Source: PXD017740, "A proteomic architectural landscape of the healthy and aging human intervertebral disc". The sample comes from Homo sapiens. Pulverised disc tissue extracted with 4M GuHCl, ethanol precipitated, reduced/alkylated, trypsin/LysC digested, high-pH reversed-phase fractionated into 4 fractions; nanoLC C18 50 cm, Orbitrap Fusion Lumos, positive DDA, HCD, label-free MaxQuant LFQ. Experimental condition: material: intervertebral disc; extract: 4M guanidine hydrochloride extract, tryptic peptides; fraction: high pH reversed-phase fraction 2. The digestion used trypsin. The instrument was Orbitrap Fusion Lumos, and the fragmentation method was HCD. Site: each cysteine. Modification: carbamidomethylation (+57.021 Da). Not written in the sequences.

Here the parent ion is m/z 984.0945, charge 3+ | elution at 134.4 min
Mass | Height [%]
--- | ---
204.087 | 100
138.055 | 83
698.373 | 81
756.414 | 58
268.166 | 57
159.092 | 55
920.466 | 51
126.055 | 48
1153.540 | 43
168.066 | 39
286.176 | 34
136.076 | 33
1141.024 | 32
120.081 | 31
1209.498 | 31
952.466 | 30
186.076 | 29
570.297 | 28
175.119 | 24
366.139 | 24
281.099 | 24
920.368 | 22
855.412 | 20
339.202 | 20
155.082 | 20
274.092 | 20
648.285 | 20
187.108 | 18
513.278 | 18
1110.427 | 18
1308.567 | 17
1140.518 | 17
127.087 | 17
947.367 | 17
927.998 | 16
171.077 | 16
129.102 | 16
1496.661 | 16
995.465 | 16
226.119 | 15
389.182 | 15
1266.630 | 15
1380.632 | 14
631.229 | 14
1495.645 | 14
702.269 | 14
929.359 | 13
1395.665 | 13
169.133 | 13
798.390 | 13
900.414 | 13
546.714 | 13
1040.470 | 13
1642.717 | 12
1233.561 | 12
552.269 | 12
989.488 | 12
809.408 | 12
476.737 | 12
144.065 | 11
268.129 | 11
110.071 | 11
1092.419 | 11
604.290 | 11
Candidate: CFDHAAGTSYVVGETWEKPYQGWMM, high, 90%
Modifications: only the fixed ones | Chemical formula: C133H184N32O39S3 | Theoretical neutral mass: 2949.2561 Da | Explained intensity: 21% | Cleavages seen: 8 of 24 | Protein match: Fibronectin (FN1, P02751) | Location: 186-210 | Organism: Homo sapiens
Annotated peaks: 159.092 imm. W; 136.076 imm. Y; 120.081 imm. F; 1209.498 b11; 281.099 y2; 1110.427 b10; 1308.567 b12; 947.367 b9; 389.182 int. PYQ; 631.229 b5; 702.269 b6; 929.359 b9-H2O; 546.714 b10-H2O++; 1040.470 y8; 110.071 imm. H; 1092.419 b10-H2O